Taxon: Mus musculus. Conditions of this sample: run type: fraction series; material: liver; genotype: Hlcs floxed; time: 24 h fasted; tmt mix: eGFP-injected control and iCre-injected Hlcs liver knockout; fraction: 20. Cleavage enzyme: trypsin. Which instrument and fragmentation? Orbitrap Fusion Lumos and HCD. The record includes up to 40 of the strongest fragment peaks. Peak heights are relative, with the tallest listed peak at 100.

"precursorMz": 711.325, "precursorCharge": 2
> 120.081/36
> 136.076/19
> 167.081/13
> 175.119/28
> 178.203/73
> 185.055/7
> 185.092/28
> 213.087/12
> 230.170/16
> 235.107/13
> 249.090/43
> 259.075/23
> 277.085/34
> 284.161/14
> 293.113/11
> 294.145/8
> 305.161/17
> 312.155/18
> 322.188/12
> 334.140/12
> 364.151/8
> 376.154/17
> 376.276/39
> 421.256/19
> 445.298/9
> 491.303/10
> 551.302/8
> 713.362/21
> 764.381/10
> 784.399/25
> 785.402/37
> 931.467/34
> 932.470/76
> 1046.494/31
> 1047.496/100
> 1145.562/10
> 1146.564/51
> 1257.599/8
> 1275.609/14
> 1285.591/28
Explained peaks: 120.081 = immonium F; 136.076 = immonium Y; 175.119 = y1; 213.087 = b2-CH4SO; 249.090 = a2; 259.075 = b2-H2O; 277.085 = b2; 305.161 = y2-NH3; 312.155 = b3-CH4SO; 322.188 = y2; 334.140 = int DFA; 364.151 = int AYE; 376.154 = b3; 421.256 = y3; 713.362 = y5; 784.399 = y6; 931.467 = y7; 1046.494 = y8; 1145.562 = y9
Match: M[Oxidation]EVDFAYEVFR (0.99)
Elemental formula: C65H92N14O20S | Monoisotopic mass: 1420.6333 Da | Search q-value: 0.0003 | Source protein: Alanine--glyoxylate aminotransferase 2, mitochondrial (Agxt2, Q3UEG6) | Position in protein: 491-501 | Measured neutral mass: 1420.635 Da